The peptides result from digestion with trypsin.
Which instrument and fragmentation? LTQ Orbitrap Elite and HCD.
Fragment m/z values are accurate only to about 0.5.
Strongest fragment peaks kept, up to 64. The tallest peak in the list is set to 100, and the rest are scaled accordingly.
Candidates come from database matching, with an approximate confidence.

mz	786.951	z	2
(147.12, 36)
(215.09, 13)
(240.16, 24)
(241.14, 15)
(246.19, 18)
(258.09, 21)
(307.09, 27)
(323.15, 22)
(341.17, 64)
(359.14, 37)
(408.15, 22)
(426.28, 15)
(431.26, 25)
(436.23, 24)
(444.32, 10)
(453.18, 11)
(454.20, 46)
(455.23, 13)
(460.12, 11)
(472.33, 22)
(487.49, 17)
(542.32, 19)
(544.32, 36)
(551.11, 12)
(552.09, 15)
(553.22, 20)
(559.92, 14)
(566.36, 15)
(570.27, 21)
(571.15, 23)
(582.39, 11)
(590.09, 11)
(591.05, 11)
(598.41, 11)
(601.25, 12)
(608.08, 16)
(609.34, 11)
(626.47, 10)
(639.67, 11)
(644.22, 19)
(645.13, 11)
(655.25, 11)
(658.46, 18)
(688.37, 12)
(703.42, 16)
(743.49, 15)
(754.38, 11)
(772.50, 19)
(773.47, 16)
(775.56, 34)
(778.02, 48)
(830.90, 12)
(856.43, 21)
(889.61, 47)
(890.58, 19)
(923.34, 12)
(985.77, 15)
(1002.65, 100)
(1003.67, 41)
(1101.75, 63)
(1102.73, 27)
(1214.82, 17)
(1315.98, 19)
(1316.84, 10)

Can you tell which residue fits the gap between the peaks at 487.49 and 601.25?
Gap: 113.76 | Match: asparagine (N) | Residue mass: 114.04

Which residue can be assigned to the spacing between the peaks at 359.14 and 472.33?
The step is 113.19; leucine or isoleucine (L/I) has residue mass 113.08 and matches it.

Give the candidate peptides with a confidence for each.
- EQTLVLNSSNKLVK | very strong

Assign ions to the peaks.
y9+ (1002.65), b3-H2O+ or y3-H2O+ (341.17), y10+ (1101.75), parent-H2O++ (778.02), y8+ (889.61), b4-H2O+ (454.20), y9+ M+1 (1003.67), b3+ (359.14), y1+ (147.12), y7+ (775.56), y10+ M+1 (1102.73), b2-H2O+ (240.16), b5+ (571.15), b4+ (472.33), b2+ (258.09), b5-H2O+ (553.22), y12+ (1315.98), y8+ M+1 (890.58), y12++ (658.46), y2+ (246.19), y11+ (1214.82), y4+ (487.49), y11++ or b11++ (608.08), y5+ (601.25), y6+ (688.37), a4+ (444.32), y12+ M+1 (1316.84)